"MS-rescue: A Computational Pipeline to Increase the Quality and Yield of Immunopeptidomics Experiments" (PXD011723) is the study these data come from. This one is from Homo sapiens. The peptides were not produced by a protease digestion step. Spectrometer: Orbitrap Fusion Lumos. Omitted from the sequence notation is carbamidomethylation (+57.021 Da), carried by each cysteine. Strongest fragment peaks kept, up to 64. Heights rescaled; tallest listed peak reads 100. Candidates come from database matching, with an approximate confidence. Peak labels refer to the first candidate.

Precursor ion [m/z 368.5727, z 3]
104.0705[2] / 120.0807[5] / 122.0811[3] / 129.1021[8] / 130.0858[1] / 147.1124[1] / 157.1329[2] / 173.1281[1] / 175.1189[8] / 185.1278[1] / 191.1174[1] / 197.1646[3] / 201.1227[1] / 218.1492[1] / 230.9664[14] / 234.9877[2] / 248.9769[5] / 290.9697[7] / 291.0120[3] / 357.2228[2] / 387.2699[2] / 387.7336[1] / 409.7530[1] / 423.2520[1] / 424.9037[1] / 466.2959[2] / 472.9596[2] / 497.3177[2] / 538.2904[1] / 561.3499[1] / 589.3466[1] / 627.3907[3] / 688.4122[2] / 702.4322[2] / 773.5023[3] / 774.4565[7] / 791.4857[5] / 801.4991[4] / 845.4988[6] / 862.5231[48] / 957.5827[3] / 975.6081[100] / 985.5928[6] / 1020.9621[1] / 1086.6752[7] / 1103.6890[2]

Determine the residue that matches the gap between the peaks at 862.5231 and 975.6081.
The gap comes to 113.0850. The residue that fits is leucine or isoleucine (L/I), residue mass 113.0841.

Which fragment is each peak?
[(175.12, "y1"), (387.27, "y3"), (791.49, "y6"), (862.52, "y7"), (975.61, "y8"), (627.39, "y5-17"), (774.46, "y6-17"), (387.73, "y6-17^2"), (845.50, "y7-17"), (423.25, "y7-17^2"), (157.13, "internal-LA-28"), (185.13, "internal-LA"), (120.08, "imm(F)")]

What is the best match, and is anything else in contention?
KLAFRTLVR
How sure: confident, 99%

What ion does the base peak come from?
What appears at m/z 975.6081 is y8, namely the last 8 residues (LAFRTLVR), charge 1+.

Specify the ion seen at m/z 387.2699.
The m/z 387.2699 peak is y3, meaning the last 3 residues (LVR), charge 1+.